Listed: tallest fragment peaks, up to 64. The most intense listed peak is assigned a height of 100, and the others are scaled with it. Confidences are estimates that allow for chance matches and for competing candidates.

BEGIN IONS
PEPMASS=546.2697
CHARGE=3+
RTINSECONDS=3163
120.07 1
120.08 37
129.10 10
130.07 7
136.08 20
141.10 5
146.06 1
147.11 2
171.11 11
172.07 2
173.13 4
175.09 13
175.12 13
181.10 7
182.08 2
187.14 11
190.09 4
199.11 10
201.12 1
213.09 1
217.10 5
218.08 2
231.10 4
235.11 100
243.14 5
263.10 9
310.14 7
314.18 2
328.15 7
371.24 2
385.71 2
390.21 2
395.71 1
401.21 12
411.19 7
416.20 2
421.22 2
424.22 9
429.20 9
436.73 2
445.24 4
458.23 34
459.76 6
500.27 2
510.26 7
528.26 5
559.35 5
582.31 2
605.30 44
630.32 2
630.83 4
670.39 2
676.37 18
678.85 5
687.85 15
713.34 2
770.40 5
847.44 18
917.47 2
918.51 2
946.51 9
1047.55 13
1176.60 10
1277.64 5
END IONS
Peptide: DFPTETVK[+114.0429]FGPER
Estimated confidence: firm, 99%
Modifications: a diglycine remnant of ubiquitin on K8
Theoretical neutral mass: 1635.7893 Da
Precursor error: -1.2 ppm
Cleavages seen: 10 of 12
Source protein: Interferon-related developmental regulator 1 (Ifrd1, P19182)
Position in protein: 348-360
Observed mass: 1635.787 Da
Residues the ladder does not order: D1-F2, P11-E12
Assigned peaks:
mz,ion
175.12,y1
401.21,y3
458.23,y4
605.30,y5
847.44,y6
424.22,y6 2+
946.51,y7
1047.55,y8
1176.60,y9
1277.64,y10
687.85,y11 2+
263.10,b2
630.32,y10-H2O 2+
678.85,y11-H2O 2+
235.11,a2
171.11,PT-CO internal
173.13,TV-CO internal
181.10,PT-H2O internal
199.11,PT internal
201.12,TV internal
213.09,TE-H2O internal
231.10,TE internal
310.14,PTE-H2O internal
328.15,PTE internal
390.21,K[+114.0429]F internal
429.20,PTET internal
528.26,PTETV internal
770.40,PTETVK[+114.0429] internal
120.08,Imm-F

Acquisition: Organism: Mus musculus. Urea lysis, DTT reduction, iodoacetamide alkylation, trypsin digestion, C18 desalting, K-ε-GG antibody enrichment (PTMScan); nanoLC on 30 cm C18 column, Q Exactive Plus data-dependent top 10, positive mode. The sample: material: macrophages; treatment: vehicle (PBS); extract: K-ε-GG ubiquitin remnant peptide enrichment. The enzyme used for digestion was trypsin. Fragmented by HCD.